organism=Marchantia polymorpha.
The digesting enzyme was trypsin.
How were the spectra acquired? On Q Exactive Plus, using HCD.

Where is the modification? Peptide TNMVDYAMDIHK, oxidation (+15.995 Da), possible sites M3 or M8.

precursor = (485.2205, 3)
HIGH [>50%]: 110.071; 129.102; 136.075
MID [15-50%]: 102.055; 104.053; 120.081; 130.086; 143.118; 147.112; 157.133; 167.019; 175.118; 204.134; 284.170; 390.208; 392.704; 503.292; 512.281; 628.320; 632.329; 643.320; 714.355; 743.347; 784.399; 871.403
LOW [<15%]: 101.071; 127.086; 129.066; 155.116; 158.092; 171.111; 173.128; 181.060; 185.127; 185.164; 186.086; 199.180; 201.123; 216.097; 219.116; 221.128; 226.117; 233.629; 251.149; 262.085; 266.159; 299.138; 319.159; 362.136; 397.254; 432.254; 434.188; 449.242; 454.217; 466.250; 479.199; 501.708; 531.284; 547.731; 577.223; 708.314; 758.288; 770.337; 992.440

It sits on M3: TNM(ox)VDYAMDIHK. Agreement with y5 at 643.320, y6 at 714.355 and y8 at 992.440 is found for M3 but not for M8.

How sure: 0.99
Ion assignments: 147.112 y1, 284.170 y2, 397.254 y3, 512.281 y4, 643.320 y5, 714.355 y6, 992.440 y8, 216.097 b2, 577.223 b5, 129.102 y1-H2O, 130.086 y1-NH3, 266.159 y2-H2O, 362.136 internal M(ox)VD, 104.053 imm(M), 110.071 imm(H), 136.075 imm(Y)